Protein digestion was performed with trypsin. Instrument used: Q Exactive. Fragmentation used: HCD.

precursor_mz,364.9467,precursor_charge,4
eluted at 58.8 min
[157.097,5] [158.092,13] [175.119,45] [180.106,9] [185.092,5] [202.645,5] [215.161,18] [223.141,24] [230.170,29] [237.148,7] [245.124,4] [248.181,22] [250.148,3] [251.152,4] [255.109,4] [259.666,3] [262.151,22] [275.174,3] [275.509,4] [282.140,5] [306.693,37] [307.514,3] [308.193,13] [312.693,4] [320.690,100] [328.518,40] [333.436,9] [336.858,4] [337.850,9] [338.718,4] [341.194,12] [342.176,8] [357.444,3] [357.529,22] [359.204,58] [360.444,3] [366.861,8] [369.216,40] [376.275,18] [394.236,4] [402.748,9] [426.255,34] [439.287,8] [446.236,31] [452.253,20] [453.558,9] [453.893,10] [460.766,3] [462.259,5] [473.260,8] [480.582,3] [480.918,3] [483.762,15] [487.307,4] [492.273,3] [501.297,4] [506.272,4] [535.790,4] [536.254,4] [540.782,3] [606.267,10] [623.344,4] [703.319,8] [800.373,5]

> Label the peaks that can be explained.
SP-CO internal	157.097
y1-NH3+	158.092
y1+	175.119
y3++	180.106
SP internal	185.092
whole tag	230.170
y2-NH3+	245.124
b2++	251.152
y2+	262.151
b3-NH3++	320.690
b6+++	337.850
y3-H2O+	341.194
y3-NH3+	342.176
y3+	359.204
parent-H2O++++	360.444
b7+++	366.861
b4-NH3++	369.216
b5++	426.255
y4+	446.236
b2+	501.297
b6++	506.272
y9++	536.254
b7-H2O++	540.782
y5+	606.267
y6+	703.319
y7+	800.373

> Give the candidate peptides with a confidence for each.
(+229.16)-RDRPPC(+57.02)SPSR (99%)

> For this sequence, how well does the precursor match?
Error in ppm: +0.6 (calculated m/z 364.9465).

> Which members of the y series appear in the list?
y1, y2, y3, y4, y5, y6, y7 and y9.

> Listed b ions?
b2, b5, b6 and b7.

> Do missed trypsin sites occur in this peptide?
Missed sites: 1, after R1.